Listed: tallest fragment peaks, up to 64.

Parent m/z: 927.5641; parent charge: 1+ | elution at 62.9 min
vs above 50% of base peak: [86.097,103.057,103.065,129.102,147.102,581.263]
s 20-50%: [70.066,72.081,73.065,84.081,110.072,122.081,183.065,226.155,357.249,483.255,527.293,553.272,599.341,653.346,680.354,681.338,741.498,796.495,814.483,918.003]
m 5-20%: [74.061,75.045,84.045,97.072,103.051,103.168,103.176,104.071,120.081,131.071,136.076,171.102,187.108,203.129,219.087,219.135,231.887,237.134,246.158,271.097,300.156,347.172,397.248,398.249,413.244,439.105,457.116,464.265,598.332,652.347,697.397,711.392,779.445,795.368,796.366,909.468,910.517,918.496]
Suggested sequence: GELARAVVL
Reliability: 0.90
Mods: none | Theoretical neutral mass: 926.5549 Da | Explained intensity: 15% | Cleavages seen: 5 of 8 | Protein's organism: Homo sapiens | Observed mass: 926.557 Da
Assignments: {"741.498": "y(7)", "300.156": "b(3)", "527.293": "b(5)", "598.332": "b(6)", "697.397": "b(7)", "779.445": "b(8)-NH3", "72.081": "imm. V", "84.045": "imm. E-H2O", "86.097": "imm. L/I"}

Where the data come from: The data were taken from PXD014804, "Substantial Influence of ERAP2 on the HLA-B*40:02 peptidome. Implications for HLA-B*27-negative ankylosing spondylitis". Organism: Homo sapiens. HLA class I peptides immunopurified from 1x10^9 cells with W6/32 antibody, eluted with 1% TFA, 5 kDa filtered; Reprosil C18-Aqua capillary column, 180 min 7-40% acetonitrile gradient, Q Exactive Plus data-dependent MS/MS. The sample: strain: HMy2.C1R transfected with HLA-B*40:02; material: B lymphoblastoid cells; extract: HLA class I-bound peptides (W6/32 immunoaffinity, acid elution). Was there a digestion step? No, the peptides were measured without protease treatment. Fragmentation type: HCD.